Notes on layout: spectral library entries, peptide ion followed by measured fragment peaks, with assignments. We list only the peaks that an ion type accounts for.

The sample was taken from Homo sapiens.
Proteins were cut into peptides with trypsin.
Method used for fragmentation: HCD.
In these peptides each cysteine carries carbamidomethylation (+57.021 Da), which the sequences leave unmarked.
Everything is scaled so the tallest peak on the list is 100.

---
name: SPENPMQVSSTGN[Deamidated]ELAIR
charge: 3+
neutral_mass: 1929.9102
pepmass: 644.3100
data:
- [175.119, 100.00, "y1"]
- [601.367, 43.14, "y5"]
- [472.326, 34.99, "y4"]
- [158.092, 34.64, "y1-17"]
- [428.179, 28.74, "b4"]
- [341.146, 25.71, "internal PEN"]
- [185.093, 20.89, "b2"]
- [357.160, 20.65, "internal PMQ"]
- [773.422, 20.36, "y7"]
- [525.231, 17.93, "b5"]
- [271.177, 17.42, "y2-17"]
- [157.098, 17.26, "a2"]
- [288.204, 17.20, "y2"]
- [212.104, 15.27, "internal NP"]
- [359.241, 14.32, "y3"]
- [185.129, 13.78, "internal LA"]
- [296.125, 13.34, "b3-18"]
- [157.134, 13.06, "internal LA-28"]
- [716.401, 12.87, "y6"]
- [508.205, 12.54, "b5-17"]
- [228.134, 10.93, "internal QV"]
- [141.066, 10.53, "internal TG-18"]
- [159.077, 10.48, "internal TG"]
- [227.101, 10.16, "internal PE"]
- [411.147, 9.88, "b4-17"]
- [199.108, 9.72, "internal PE-28"]
- [167.081, 9.61, "b2-18"]
- [656.266, 9.23, "b6"]
- [784.324, 9.19, "b7"]
- [229.099, 8.80, "internal PM"]
- [245.077, 8.50, "internal N[Deamidated]E"]
- [342.215, 7.98, "y3-17"]
Probability: 99%

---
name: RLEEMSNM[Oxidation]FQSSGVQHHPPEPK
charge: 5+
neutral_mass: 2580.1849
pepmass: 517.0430
data:
- [528.277, 100.00, "b4"]
- [567.313, 86.72, "y5"]
- [244.165, 68.51, "y2"]
- [120.081, 54.54, "imm F"]
- [399.236, 36.57, "b3"]
- [129.102, 31.81, "y1-18"]
- [270.192, 30.98, "b2"]
- [215.139, 28.05, "internal LE-28"]
- [650.318, 27.69, "y12^2+"]
- [226.155, 21.14, "y2-18"]
- [324.155, 20.90, "internal PPE"]
- [705.844, 19.82, "y13-17^2+"]
- [704.381, 18.58, "y6"]
- [243.134, 17.82, "internal LE"]
- [500.282, 16.82, "a4"]
- [606.811, 16.64, "y11^2+"]
- [110.072, 15.33, "imm H"]
- [147.113, 14.82, "y1"]
- [659.321, 14.62, "b5"]
- [563.297, 14.12, "y10^2+"]
- [549.302, 12.84, "y5-18"]
- [202.082, 12.63, "internal SN"]
- [227.102, 6.57, "internal PE"]
- [705.344, 6.10, "y13-18^2+"]
- [276.134, 5.75, "internal FQ"]
- [381.225, 5.25, "b3-18"]
- [1056.483, 5.14, "b18^2+"]
- [787.888, 5.09, "y14^2+"]
- [510.270, 5.01, "b4-18"]
- [504.215, 5.01, "b8^2+"]
- [860.379, 4.88, "b7"]
- [371.238, 4.85, "a3"]
- [470.262, 4.82, "y4"]
Probability: 99%